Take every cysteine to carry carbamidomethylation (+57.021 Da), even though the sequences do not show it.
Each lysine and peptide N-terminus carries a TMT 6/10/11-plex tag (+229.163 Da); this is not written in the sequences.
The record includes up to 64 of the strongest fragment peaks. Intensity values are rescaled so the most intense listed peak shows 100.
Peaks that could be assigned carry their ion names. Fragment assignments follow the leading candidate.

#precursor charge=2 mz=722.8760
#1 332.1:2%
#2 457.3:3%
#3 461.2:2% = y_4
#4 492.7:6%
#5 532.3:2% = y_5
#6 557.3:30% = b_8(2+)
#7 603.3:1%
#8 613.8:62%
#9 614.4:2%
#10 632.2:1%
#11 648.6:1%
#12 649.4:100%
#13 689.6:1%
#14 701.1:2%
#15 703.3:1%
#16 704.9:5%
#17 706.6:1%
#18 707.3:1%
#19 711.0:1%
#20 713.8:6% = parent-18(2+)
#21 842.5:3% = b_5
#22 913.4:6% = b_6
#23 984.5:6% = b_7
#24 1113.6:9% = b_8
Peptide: NQEQLAAELAE
Conf.: 0.90
Calculated mass: 1443.7408 Da
Explained intensity: 25%
Cleavages seen: 4 of 10
Source protein: Radixin (Rdx, Q5PQK5)
Species: Rattus norvegicus
Measured neutral mass: 1443.737 Da
Order taken from the database: N1-L5, L9-E11

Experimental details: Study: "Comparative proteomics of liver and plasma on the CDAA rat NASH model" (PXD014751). Origin (species): Rattus norvegicus. Conditions of this sample: strain: Han Wistar (RjHan:WI); time: 12 weeks on diet; diet: CDAA and CSAA animals mixed in one TMT plex. The peptides result from digestion with trypsin. For these measurements the instrument was Orbitrap Fusion Lumos and fragmentation was done by CID. Fragments were measured at unit resolution, so match them within 0.5 m/z.